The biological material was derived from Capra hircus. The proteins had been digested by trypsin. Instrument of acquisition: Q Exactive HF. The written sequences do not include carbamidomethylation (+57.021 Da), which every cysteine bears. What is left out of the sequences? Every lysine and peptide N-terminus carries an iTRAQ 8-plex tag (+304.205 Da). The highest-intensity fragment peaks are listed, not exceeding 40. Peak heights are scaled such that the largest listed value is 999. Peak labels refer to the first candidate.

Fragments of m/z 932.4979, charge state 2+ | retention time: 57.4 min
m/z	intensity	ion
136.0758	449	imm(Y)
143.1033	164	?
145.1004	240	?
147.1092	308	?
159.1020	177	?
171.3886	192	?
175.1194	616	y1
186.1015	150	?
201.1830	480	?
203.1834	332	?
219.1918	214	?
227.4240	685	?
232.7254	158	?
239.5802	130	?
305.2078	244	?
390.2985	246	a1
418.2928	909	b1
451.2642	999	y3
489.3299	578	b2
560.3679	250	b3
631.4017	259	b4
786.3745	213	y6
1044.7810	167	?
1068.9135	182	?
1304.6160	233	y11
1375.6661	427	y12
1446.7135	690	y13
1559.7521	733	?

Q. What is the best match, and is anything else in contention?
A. LAAAVSNFGYDLYR
Confidence: 99%

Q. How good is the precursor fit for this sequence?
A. The theoretical m/z is 932.4990, which gives an error of -1.1 ppm.

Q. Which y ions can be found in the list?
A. y1, y3, y6, y11, y12 and y13.

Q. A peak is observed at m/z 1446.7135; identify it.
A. The signal at m/z 1446.7135 is annotated y13: the last 13 residues (AAAVSNFGYDLYR), charge 1+.

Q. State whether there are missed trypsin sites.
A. Zero missed sites.